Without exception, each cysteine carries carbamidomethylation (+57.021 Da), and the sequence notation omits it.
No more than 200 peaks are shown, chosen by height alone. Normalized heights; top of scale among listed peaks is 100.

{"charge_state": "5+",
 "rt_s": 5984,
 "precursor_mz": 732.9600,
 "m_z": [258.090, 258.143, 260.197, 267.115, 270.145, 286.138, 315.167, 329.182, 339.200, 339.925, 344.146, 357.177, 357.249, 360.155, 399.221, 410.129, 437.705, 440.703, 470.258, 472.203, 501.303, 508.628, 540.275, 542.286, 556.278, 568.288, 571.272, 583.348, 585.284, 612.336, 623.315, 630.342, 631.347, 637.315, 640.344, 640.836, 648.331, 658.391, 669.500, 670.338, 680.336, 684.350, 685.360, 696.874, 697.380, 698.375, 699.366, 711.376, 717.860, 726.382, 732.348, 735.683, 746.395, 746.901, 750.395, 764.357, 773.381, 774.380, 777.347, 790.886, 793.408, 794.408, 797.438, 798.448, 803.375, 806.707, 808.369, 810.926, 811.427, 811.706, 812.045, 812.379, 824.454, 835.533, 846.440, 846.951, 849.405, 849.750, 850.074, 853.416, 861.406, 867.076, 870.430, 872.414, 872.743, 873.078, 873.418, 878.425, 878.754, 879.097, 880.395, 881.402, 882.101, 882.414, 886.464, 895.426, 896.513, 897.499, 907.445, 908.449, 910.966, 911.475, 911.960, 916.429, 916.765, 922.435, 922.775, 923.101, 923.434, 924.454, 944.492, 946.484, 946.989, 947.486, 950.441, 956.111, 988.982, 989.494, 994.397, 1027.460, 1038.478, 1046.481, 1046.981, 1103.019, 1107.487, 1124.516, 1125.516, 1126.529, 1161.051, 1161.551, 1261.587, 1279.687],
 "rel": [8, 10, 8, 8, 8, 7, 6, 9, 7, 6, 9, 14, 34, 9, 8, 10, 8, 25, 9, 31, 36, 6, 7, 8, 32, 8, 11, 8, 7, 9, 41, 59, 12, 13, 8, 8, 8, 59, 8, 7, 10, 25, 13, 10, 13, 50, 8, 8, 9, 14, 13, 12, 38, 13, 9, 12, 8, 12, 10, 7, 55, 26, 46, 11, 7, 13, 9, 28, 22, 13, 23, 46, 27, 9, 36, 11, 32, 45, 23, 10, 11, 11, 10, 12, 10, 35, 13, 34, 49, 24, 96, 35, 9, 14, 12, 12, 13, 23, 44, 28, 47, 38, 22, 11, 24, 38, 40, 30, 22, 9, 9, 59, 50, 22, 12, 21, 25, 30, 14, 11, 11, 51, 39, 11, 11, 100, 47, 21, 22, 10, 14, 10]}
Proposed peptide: ILGADLDVVMSLN(deam)NLDEESNKKHPFPCPTSYR
Est. probability: 45%
Alternatives: ILGADLDVVMSLNN(deam)LDEESNKKHPFPCPTSYR, 40%; ILGADLDVVMSLNNLDEESNKKHPFPCPTSYR at M+1, 5%
Protein's organism: Homo sapiens
Annotated peaks, assuming the first: y5 at 623.32; y7 at 880.40; y7²⁺ at 440.70; y8 at 1027.46; y9 at 1124.52; y10 at 1261.59; y15²⁺ at 924.45; y16²⁺ at 988.98; y17²⁺ at 1046.48; y18²⁺ at 1103.02; y18³⁺ at 735.68; y20³⁺ at 812.05; y23³⁺ at 922.44; b5 at 470.26; b6 at 583.35; b7 at 698.38; b8 at 797.44; b9 at 896.51; y9-NH3 at 1107.49; y12-H2O²⁺ at 750.40; int. PTS at 286.14; int. DLD at 344.15; int. LGAD at 357.18; int. NLDE at 472.20; b8 iso1 at 798.45; y20³⁺ iso1 at 812.38; y7 iso1 at 881.40; y23³⁺ iso1 at 922.78; y17²⁺ iso1 at 1046.98; y9 iso1 at 1125.52; y9 iso2 at 1126.53

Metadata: organism=Homo sapiens. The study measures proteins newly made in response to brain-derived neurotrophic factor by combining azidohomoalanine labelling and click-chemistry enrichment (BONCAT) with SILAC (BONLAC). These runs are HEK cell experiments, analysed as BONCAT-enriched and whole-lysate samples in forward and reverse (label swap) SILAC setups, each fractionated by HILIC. Recorded for this sample: material: cultured cells; fraction: HILIC fraction 14. The proteins had been digested by trypsin. The fragmentation method was HCD.